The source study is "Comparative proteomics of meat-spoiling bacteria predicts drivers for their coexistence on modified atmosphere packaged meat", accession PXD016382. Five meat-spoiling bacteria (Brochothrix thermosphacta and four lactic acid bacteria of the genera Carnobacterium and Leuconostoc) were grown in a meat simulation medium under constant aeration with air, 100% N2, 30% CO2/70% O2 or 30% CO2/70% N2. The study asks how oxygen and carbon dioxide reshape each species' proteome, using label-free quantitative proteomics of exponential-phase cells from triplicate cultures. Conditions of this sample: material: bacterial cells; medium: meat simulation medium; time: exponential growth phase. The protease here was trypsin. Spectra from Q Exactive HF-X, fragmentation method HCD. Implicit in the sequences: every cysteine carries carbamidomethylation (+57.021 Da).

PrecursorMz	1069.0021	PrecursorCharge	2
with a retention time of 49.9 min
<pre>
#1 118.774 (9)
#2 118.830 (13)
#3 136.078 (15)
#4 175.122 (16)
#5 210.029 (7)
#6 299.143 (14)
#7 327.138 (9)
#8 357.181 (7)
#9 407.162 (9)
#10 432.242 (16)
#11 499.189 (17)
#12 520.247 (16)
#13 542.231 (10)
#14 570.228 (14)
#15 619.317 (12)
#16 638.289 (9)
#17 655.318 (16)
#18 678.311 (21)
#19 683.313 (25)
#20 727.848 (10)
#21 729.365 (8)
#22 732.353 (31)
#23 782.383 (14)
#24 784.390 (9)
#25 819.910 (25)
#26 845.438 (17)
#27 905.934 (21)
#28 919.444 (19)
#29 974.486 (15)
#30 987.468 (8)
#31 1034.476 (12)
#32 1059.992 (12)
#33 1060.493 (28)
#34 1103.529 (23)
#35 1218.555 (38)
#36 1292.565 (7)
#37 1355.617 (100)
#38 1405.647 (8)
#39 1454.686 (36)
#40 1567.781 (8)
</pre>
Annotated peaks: y1 at 175.122, y3 at 432.242, y6 at 732.353, y7 at 845.438, y8 at 974.486, y9 at 1103.529, y10 at 1218.555, y11 at 1355.617, y11 2+ at 678.311, y12 at 1454.686, y12 2+ at 727.848, y13 at 1567.781, y13 2+ at 784.390, y14 2+ at 819.910, y16 2+ at 905.934, y17 2+ at 987.468, b2 at 327.138, b4 at 499.189, b5 at 570.228, b6 at 683.313, b7 at 782.383, b8 at 919.444, b9 at 1034.476, b11 at 1292.565, b12 at 1405.647, a2 at 299.143, a5 at 542.231, a6 at 655.318, precursor-H2O 2+ at 1059.992, precursor-NH3 2+ at 1060.493, GDAL internal at 357.181, YGDA internal at 407.162, immonium Y at 136.078
Peptide candidates: {"YYGDALVHDEEIGNEWAR": "near certain, 99%"}
Modified residues: none
Precursor error: +16.3 ppm
Explained intensity: 90%
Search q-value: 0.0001
Protein: Oligopeptidase F (pepF, A0A1D2KUE0)
Position in protein: 497-514
Protein's organism: Brochothrix thermosphacta